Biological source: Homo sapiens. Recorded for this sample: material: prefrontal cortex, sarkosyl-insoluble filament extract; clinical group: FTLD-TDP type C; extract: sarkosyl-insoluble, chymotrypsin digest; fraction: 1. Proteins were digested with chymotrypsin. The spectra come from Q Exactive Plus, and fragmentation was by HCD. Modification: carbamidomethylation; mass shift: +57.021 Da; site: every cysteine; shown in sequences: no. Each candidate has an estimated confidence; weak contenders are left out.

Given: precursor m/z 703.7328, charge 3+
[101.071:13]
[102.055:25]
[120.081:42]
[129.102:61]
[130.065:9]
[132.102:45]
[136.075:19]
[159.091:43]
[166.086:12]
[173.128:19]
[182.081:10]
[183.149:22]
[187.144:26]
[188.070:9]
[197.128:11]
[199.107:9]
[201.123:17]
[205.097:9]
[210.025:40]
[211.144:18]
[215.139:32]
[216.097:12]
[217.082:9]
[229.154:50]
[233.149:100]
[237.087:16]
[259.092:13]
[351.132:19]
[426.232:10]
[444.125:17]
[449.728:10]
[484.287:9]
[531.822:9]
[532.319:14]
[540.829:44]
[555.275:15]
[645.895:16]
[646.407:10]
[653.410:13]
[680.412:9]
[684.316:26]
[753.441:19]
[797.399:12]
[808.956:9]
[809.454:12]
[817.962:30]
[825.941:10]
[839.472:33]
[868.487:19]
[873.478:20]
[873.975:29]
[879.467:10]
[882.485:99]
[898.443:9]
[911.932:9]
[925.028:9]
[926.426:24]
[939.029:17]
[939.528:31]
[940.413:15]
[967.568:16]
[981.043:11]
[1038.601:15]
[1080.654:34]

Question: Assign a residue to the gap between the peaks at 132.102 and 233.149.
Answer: Measured gap 101.047 versus residue mass 101.048: a match to threonine (T).

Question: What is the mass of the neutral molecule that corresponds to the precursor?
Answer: Computed: 2108.177 Da. Method: (m/z − 1.00728) × 3.

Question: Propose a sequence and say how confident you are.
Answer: QLRIAAGEKIPLSQEEITL [firm]

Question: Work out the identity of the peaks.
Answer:
101.071: a1
102.055: Imm-E
132.102: y1
173.128: int(LS-CO)
183.149: int(IP-CO)
201.123: int(LS)
211.144: int(IP)
215.139: y2-H2O
216.097: int(SQ)
233.149: y2
259.092: int(EE)
426.232: int(PLSQ)
484.287: b9++
531.822: b10-H2O++
532.319: b10-NH3++
540.829: b10++
555.275: int(PLSQE)
645.895: b12++
653.410: b6
680.412: b13-H2O++
684.316: int(PLSQEE)
753.441: b14++
808.956: b15-H2O++
809.454: b15-NH3++
817.962: b15++
839.472: b8
873.478: b16-H2O++
873.975: b16-NH3++
882.485: b16++
939.029: b17++
939.528: b17++ 13C
967.568: b9
981.043: b18-NH3++
1080.654: b10

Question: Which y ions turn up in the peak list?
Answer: y1 and y2.

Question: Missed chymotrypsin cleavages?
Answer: Yes, 2: after L2 and L12.

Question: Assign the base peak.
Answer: m/z 233.149, ion y2, the last 2 residues (TL), charge 1+.

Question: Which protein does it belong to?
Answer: Methylcrotonoyl-CoA carboxylase subunit alpha, mitochondrial (MCCC1, Q96RQ3), residues 359 to 377.